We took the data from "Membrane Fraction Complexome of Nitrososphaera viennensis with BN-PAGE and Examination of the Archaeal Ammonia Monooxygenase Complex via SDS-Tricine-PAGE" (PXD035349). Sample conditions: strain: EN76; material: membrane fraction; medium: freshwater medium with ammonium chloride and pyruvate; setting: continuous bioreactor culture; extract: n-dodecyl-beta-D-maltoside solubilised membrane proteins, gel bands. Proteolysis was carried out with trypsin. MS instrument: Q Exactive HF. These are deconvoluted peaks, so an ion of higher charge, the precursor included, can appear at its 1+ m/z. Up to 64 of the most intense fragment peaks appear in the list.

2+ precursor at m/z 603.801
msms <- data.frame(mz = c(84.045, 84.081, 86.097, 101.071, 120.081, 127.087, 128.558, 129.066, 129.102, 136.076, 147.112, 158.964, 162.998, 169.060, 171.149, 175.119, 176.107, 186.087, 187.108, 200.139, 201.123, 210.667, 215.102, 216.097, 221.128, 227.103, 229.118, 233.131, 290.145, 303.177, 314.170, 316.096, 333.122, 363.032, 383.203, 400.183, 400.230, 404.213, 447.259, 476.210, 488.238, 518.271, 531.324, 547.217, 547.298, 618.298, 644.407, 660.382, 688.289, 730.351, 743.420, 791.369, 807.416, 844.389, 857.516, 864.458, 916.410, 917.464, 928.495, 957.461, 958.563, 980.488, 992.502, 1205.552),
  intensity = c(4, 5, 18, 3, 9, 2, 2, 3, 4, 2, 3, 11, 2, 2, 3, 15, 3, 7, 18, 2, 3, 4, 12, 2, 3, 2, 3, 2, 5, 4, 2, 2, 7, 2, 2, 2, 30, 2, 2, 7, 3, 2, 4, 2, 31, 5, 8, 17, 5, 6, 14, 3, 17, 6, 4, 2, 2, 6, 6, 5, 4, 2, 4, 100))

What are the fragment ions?
y1+ +R: 175.119
y3+ +GA: 303.177
y4+ +P: 400.230
y5+ +F: 547.298
y6+ +I: 660.382
y7+ +M(+15.99): 807.416
y7++: 404.213
y9+ +GQ: 992.502
b2+ +DV: 215.102
b4+ +GQ: 400.183
b5+ +M(+15.99): 547.217
y4-NH3+: 383.203
y7-CH4SO+: 743.420
y9-CH4SO+: 928.495
y9-NH3++: 488.238
a2+: 187.108
internal GQM(+15.99): 333.122
immonium Q-NH3: 84.045
immonium L/I: 86.097
immonium Q: 101.071
immonium F: 120.081

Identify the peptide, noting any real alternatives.
DVGQM(+15.99)IFPGAR
Assignment confidence: firm